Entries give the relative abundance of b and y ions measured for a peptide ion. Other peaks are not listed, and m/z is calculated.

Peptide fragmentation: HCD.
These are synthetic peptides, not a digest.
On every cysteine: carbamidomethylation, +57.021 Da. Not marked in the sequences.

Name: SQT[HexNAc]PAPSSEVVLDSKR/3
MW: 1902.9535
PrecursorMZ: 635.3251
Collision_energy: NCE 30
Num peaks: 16
175.1190 5 y1
216.0979 65 b2
390.2459 8 y3
505.2729 3 y4
608.8303 79 y11(2+)
618.3569 6 y5
644.3488 13 y12(2+)
692.8752 100 y13(2+)
717.4254 6 y6
816.4938 5 y7
844.9387 6 y14(2+)
1032.5684 3 y9
1119.6005 3 y10
1216.6532 34 y11
1287.6903 7 y12
1384.7430 35 y13

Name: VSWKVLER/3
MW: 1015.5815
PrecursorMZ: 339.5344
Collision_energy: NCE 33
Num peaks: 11
175.1190 45 y1
187.1077 3 b2
304.1616 9 y2
322.7081 8 y5(2+)
415.7478 4 y6(2+)
417.2456 44 y3
459.2638 5 y7(2+)
501.2820 4 b4
516.3140 97 y4
644.4090 100 y5
830.4883 2 y6

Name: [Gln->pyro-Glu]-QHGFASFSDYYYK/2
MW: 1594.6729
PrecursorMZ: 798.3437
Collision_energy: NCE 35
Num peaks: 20
147.1128 32 y1
249.0982 100 b2
306.1197 97 b3
310.1761 48 y2
453.1881 56 b4
473.2395 24 y3
524.2252 33 b5
611.2573 6 b6
636.3028 19 y4
751.3297 5 y5
838.3618 11 y6
845.3577 3 b8
960.3846 28 b9
985.4302 9 y7
1072.4622 18 y8
1123.4480 10 b10
1143.4993 14 y9
1286.5112 2 b11
1290.5677 4 y10
1347.5892 7 y11

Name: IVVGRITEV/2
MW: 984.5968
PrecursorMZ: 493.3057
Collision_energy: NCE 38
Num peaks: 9
118.0863 4 y1
213.1598 16 b2
348.1765 1 y3
525.3508 3 b5
617.3617 2 y5
674.3832 43 y6
773.4516 100 y7
868.5251 2 b8
872.5200 22 y8

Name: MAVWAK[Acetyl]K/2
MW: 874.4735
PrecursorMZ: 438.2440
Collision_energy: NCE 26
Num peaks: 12
147.1128 4 y1
203.0849 81 b2
287.6710 2 y4(2+)
302.1533 20 b3
317.2183 19 y2
337.2052 19 y5(2+)
388.2554 40 y3
488.2326 2 b4
559.2697 1 b5
574.3348 100 y4
673.4032 84 y5
744.4403 55 y6